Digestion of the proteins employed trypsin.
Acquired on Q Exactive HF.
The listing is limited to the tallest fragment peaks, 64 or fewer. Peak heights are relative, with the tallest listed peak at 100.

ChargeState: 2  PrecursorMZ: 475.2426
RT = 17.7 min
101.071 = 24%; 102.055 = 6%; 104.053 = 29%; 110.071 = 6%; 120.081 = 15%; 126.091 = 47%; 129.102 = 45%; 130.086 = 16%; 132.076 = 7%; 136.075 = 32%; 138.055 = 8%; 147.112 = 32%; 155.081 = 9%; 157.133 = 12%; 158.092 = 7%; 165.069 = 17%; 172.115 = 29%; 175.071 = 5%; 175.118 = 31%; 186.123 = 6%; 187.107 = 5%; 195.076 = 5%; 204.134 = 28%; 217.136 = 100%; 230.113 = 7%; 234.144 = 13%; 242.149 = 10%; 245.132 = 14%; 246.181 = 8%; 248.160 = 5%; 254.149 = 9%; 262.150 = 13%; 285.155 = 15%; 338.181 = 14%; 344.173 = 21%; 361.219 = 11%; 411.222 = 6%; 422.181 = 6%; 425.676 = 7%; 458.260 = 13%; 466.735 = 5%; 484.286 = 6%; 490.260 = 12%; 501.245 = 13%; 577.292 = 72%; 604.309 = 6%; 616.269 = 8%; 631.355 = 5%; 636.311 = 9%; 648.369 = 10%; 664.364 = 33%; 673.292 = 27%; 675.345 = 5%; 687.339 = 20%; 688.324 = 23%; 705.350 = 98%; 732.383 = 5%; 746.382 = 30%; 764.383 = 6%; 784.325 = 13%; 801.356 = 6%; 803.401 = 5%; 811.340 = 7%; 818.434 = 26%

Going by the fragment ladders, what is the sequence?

Precursor: m/z 475.2426; charge: 2+; neutral mass: 948.471 Da.

Beginning at water plus a proton (19.018), read the y ions from the C-terminus:
y1 175.118: +156.100 = R
y2 262.150: +87.032 = S
y3 361.219: +99.069 = V
y4 490.260: +129.041 = E
y5 577.292: +87.032 = S
y6 705.350: +128.058 = Q
y7 818.434: +113.084 = L/I
Subtracting the last y ion from MH+: 131.04 = M

Start at 1.007 (a proton) and follow the b series from the N-terminus:
b2 245.132: +244.125 = maybe F + P, or L/I + M; order not shown
b 688.324: +443.192 = a gap (residues unknown)
Step from the last b ion to MH+ less water: 243.14 = maybe R + S; order not shown

So the match is MLQSEVSR, and its mass works out to 948.470 Da. The ladders do not distinguish L from I.

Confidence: very high
Peak assignments: 101.07 imm. Q; 102.06 imm. E; 104.05 imm. M; 158.09 y1-NH3; 175.12 y1; 187.11 int(VS); 217.14 a2; 242.15 int(LQ); 245.13 b2; 262.15 y2; 344.17 y6-H2O²⁺; 361.22 y3; 490.26 y4; 577.29 y5; 687.34 y6-H2O; 688.32 b6; 705.35 y6; 818.43 y7